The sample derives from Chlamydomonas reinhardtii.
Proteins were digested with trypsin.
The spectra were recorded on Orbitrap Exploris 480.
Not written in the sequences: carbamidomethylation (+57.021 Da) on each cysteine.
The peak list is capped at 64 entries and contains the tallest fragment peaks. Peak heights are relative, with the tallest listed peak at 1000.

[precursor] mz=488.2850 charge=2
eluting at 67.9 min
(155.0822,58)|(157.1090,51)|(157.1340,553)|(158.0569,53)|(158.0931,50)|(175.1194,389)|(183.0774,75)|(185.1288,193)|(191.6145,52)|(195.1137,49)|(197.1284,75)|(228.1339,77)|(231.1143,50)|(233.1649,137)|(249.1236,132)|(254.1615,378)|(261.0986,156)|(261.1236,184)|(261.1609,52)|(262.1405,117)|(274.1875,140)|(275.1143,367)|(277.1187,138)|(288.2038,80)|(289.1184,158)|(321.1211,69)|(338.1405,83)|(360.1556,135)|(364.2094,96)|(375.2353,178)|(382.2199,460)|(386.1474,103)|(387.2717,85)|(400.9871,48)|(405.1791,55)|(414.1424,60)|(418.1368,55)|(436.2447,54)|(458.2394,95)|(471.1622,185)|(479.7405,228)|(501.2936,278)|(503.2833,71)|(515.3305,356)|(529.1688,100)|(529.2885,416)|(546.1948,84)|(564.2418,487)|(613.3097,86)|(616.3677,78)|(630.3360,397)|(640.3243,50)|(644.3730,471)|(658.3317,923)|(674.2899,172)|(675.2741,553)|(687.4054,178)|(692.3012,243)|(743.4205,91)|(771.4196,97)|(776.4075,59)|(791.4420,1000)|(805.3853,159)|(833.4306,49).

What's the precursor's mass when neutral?
It is 974.555 Da, since (m/z − 1.00728) × 2 gives that value.

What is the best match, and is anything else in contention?
ALFEQVIR
Posterior probability: 99%

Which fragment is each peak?
175.12,y1
288.20,y2
387.27,y3
515.33,y4
644.37,y5
791.44,y6
185.13,b2
157.11,y1-H2O
158.09,y1-NH3
157.13,a2
405.18,internal-FEQ

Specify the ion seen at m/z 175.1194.
m/z 175.1194: y1, the last residue (R), charge 1+.

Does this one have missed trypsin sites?
It has none.

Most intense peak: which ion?
The annotation at m/z 791.4420 is y6, which stands for the last 6 residues (FEQVIR), charge 1+.

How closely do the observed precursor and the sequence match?
Expected m/z 488.2847; deviation +0.5 ppm.